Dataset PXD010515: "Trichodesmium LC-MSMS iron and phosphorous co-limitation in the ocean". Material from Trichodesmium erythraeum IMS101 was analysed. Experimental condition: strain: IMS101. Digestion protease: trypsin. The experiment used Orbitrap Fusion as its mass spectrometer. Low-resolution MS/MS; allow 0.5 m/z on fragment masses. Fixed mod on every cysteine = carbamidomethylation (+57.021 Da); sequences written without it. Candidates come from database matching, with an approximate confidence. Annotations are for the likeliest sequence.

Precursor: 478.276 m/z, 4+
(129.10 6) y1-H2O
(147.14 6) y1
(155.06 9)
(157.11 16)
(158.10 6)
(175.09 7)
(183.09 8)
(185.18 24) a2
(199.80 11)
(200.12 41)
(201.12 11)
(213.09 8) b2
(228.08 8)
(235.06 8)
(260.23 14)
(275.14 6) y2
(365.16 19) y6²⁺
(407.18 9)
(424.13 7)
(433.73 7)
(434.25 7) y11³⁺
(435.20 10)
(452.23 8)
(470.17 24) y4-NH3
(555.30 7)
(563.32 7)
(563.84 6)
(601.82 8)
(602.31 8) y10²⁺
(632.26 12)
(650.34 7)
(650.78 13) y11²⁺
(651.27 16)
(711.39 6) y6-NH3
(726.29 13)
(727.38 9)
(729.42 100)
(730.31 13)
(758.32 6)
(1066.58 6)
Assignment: VIAIVDPHAEHLQVIQK (90%)
Theoretical neutral mass: 1909.0785 Da | Share of listed intensity explained: 25% | Neutral mass: 1909.075 Da | Residues the ladder does not order: V1-I2, A3-D6, H8-H11, L12-I15